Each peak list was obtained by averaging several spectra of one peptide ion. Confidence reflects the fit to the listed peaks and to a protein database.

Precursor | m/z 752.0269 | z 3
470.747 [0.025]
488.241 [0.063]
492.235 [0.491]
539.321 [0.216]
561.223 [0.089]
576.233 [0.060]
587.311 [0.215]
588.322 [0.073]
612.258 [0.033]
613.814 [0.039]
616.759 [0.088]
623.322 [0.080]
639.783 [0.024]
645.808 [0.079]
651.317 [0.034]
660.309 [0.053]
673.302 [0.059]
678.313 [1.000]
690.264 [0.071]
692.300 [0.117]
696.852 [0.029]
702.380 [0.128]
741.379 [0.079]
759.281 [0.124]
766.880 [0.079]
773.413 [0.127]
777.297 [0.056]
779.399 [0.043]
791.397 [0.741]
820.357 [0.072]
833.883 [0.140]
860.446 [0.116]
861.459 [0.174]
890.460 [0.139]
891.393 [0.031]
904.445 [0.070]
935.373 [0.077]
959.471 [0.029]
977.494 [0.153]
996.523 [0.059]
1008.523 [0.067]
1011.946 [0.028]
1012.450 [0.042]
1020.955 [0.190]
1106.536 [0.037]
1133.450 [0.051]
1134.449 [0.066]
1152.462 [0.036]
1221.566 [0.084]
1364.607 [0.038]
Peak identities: 492.235: y4+, 678.313: y5+ +W, 791.397: y6+ +L, 890.460: y7+ +V, 977.494: y8+ +S, 1106.536: y9+ +E, 1221.566: y10+ +D, 891.393: y15++, 587.311: b5+, 741.379: b7+ +PG, 904.445: b8+ +Y, 660.309: y5-H2O+, 1012.450: y17-H2O++, 692.300: int PYNPGY, 588.322: b5+ isotope
Candidate sequences:
1. LVPYNPGYQ[Deamidated]DESVLWTESR: 80%
2. LVPYN[Deamidated]PGYQDESVLWTESR: 15%
Same sequence; the site is what is uncertain.

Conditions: Sample: Zea mays. Fragmentation was done with CID.